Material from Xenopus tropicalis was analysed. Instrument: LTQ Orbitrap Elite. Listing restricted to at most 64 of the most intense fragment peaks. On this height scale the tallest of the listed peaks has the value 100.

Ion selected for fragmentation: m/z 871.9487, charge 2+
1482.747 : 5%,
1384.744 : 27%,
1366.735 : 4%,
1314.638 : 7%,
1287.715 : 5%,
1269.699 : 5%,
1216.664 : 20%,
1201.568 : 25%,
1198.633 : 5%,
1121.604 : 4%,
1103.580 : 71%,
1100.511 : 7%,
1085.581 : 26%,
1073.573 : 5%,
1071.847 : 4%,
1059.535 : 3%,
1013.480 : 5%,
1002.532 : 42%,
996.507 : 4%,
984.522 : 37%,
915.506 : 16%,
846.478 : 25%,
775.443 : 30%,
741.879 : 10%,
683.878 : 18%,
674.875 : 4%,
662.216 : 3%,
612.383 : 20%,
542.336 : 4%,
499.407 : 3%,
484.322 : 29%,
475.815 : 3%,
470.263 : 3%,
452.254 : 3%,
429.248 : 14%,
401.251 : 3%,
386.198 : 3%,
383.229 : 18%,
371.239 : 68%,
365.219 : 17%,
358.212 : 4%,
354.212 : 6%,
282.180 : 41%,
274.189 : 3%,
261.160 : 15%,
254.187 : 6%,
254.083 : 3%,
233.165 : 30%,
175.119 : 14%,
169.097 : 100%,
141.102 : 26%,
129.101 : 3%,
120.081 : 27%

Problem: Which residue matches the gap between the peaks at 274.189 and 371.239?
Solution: The distance between the peaks is 97.050, which fits the residue mass of proline (P), 97.053.

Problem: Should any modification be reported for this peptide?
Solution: Modified: yes (phosphorylation on S8).

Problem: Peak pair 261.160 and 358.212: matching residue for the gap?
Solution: A difference of 97.052 is observed; it matches proline (P), residue mass 97.053.

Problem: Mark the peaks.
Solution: 175.119 -> y1, 274.189 -> y2, 371.239 -> y3, 484.322 -> y4, 612.383 -> y5, 775.443 -> y6, 846.478 -> y7, 1013.480 -> y8, 1100.511 -> y9, 1201.568 -> y10, 1314.638 -> y11, 1482.747 -> y13, 741.879 -> y13++, 261.160 -> b2, 358.212 -> b3, 429.248 -> b4, 542.336 -> b5, 354.212 -> y3-NH3, 915.506 -> y8-H3PO4, 1002.532 -> y9-H3PO4, 1103.580 -> y10-H3PO4, 1216.664 -> y11-H3PO4, 1287.715 -> y12-H3PO4, 1384.744 -> y13-H3PO4, 233.165 -> a2, 401.251 -> a4, 141.102 -> internal-PA-CO, 169.097 -> internal-PA, 282.180 -> internal-LPA, 383.229 -> internal-PAIT, 470.263 -> internal-PAITS, 120.081 -> imm F

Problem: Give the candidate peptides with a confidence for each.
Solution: FLPAITSS[Phospho]AYQLPVR
Match confidence: 99%

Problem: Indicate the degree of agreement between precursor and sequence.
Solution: The calculated m/z equals 871.9475; accordingly, the error equals +1.4 ppm.